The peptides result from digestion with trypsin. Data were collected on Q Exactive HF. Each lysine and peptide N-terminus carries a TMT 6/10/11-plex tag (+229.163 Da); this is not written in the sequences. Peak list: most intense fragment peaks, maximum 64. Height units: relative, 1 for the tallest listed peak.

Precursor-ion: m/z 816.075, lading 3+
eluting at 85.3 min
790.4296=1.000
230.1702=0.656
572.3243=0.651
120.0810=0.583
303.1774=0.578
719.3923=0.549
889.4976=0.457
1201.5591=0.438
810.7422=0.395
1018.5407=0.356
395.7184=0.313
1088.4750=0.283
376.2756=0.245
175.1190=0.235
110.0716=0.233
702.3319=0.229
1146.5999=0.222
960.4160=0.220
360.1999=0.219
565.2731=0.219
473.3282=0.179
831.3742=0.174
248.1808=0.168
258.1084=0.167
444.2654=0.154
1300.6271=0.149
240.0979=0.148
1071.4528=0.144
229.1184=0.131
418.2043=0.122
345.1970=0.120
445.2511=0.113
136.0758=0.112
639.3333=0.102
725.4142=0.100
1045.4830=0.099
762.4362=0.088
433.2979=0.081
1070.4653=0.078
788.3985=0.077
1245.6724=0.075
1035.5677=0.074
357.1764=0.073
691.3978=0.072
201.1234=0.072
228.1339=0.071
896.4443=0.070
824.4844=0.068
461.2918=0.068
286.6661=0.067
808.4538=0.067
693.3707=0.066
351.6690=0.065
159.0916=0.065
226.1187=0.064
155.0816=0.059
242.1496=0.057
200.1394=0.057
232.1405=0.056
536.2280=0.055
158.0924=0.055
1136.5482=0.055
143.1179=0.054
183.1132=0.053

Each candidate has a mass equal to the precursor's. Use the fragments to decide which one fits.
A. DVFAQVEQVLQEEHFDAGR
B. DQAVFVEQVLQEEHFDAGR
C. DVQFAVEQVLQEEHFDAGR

Candidate C. The b and y ion matches total 20 for A, 19 for B and 22 for C.

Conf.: high
Ions assigned:
- imm(H), 110.0716
- imm(F), 120.0810
- y1-NH3, 158.0924
- y1, 175.1190
- internal-VQ-CO, 200.1394
- internal-VE-CO, 201.1234
- internal-VQ, 228.1339
- internal-VE, 229.1184
- tag ion, 230.1702
- y2, 232.1405
- internal-EQ-H2O, 240.0979
- internal-LQ, 242.1496
- internal-EQ, 258.1084
- y3, 303.1774
- b1, 345.1970
- y6²⁺, 351.6690
- internal-VEQ, 357.1764
- y4, 418.2043
- b2, 444.2654
- y9-NH3²⁺, 536.2280
- y5, 565.2731
- b3, 572.3243
- a4, 691.3978
- y6, 702.3319
- b4, 719.3923
- a5, 762.4362
- b5, 790.4296
- y7, 831.3742
- b6, 889.4976
- y8, 960.4160
- b7, 1018.5407
- y9-H2O, 1070.4653
- y9-NH3, 1071.4528
- y9, 1088.4750
- b18²⁺, 1136.5482
- b8, 1146.5999
- y10, 1201.5591
- b9, 1245.6724
- y11, 1300.6271